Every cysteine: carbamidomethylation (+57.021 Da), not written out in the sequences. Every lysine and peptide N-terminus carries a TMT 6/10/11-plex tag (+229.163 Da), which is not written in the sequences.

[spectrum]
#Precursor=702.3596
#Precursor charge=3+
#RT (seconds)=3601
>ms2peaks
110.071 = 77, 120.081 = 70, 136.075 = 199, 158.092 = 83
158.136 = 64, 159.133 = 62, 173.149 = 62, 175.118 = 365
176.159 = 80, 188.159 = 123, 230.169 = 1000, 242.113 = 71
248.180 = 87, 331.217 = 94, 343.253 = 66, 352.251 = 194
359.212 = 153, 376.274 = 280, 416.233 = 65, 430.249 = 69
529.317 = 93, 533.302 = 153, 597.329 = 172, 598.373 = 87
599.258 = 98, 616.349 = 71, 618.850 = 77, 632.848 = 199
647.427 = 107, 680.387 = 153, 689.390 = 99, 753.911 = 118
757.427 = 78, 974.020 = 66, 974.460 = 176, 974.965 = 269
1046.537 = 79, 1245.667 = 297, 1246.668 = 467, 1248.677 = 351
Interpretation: EGKYEQAIECYTR (confidence 0.99)
Modified residues: only the fixed ones | Formula: C86[13C]8H147N21[15N]2O29S | Monoisotopic mass: 2104.0665 Da | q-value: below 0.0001 | Source protein: RNA polymerase II-associated protein 3 (Rpap3, Q9D706) | Species: Mus musculus | Neutral mass: 2104.057 Da | Residues the ladder does not order: K3-E5, C10-T12
Peak labels: immonium Y (136.075), y1-NH3 (158.092), y1 (175.118), intact tag (230.169), a1 (331.217), b1 (359.212), b2 (416.233), b5²⁺ (533.302), b6²⁺ (597.329), y4 (599.258), b7²⁺ (632.848), b8-H2O²⁺ (680.387), b8²⁺ (689.390), b9²⁺ (753.911), b7-H2O (1246.668)

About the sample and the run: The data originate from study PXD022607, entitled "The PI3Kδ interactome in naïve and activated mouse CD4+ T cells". The specimen is from Mus musculus. The sample: material: CD4+ T cell blasts; extract: streptavidin affinity purification; mixed: p110δ-AviTag vs control pull-down, unstimulated vs TCR-stimulated. Proteins were subjected to digestion with trypsin. Spectra were acquired by HCD fragmentation; the instrument was Q Exactive Plus.